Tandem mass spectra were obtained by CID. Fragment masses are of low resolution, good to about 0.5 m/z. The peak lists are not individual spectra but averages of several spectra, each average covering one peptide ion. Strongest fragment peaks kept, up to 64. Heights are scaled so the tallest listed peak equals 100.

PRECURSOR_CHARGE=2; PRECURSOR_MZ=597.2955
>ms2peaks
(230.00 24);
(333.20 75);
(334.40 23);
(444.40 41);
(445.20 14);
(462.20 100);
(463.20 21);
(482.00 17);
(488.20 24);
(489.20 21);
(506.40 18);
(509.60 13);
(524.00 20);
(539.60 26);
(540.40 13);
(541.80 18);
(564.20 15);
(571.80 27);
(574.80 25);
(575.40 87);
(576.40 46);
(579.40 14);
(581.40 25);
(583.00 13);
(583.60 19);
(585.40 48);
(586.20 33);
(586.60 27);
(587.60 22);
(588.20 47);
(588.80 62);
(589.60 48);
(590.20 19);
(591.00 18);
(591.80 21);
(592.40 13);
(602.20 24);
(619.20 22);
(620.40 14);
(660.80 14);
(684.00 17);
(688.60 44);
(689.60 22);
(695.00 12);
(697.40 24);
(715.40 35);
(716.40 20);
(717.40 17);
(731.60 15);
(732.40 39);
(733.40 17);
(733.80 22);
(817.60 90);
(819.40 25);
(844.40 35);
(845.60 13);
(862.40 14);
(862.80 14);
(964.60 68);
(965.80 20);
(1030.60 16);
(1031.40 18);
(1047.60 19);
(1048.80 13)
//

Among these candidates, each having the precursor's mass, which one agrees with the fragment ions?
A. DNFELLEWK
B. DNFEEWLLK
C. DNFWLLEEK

Candidate A: DNFELLEWK.

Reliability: secure, 99%
Ion assignments:
b(2): 230.00
y(2): 333.20
y(3): 462.20
y(3) 13C: 463.20
b(4)-18: 488.20
b(4): 506.40
y(4): 575.40
prec-18^2: 588.20
b(5): 619.20
y(5): 688.60
y(5) 13C: 689.60
b(6): 732.40
b(6) 13C: 733.40
y(6): 817.60
y(7): 964.60
b(8)-17: 1030.60
b(8): 1047.60